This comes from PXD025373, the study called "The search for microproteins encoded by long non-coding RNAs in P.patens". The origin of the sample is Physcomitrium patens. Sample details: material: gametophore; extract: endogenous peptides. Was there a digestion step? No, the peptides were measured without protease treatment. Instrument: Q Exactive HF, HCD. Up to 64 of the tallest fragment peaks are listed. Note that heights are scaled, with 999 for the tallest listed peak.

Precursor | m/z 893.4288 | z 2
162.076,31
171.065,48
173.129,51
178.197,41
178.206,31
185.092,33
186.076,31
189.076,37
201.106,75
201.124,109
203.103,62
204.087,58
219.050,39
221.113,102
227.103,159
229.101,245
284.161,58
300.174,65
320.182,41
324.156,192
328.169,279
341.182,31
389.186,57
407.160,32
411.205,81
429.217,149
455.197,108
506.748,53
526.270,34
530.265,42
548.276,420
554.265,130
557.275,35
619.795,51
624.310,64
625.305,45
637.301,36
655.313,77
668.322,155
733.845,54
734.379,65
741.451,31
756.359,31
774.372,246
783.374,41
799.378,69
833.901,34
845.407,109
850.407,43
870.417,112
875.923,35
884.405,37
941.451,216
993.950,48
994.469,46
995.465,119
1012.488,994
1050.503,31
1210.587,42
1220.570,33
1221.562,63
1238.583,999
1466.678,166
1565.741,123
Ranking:
#1 KMEPANGAAAAPEPMVTT (confidence 99%)
Modifications: none
Chemical formula: C75H124N20O26S2
Calculated monoisotopic mass: 1784.8437 Da
Intensity explained: 85%
Bond coverage: 11 of 17
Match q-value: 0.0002
Protein's organism: Physcomitrium patens
Measured neutral mass: 1784.843 Da
Order taken from the database: K1-E3, P4-A5, N6-A8, P12-E13
Fragment ions:
- int. VT-CO, 173.129
- int. PM-CO, 201.106
- int. VT, 201.124
- y2-H2O, 203.103
- y2, 221.113
- int. EP, 227.103
- int. PM, 229.101
- y3, 320.182
- int. PEP, 324.156
- int. PMV, 328.169
- b3, 389.186
- int. PMVT, 429.217
- int. PEPM, 455.197
- b11^2, 506.748
- y5-H2O, 530.265
- y5, 548.276
- int. PEPMV, 554.265
- b5, 557.275
- b13^2, 619.795
- int. PEPMVT, 655.313
- b14^2, 668.322
- b15^2, 733.845
- y7-H2O, 756.359
- y7, 774.372
- b16^2, 783.374
- b8, 799.378
- b17^2, 833.901
- y8, 845.407
- b9, 870.417
- b10, 941.451
- b11-H2O, 994.469
- b11-NH3, 995.465
- b11, 1012.488
- a13, 1210.587
- b13-H2O, 1220.570
- b13-NH3, 1221.562
- b13, 1238.583
- b15, 1466.678
- b16, 1565.741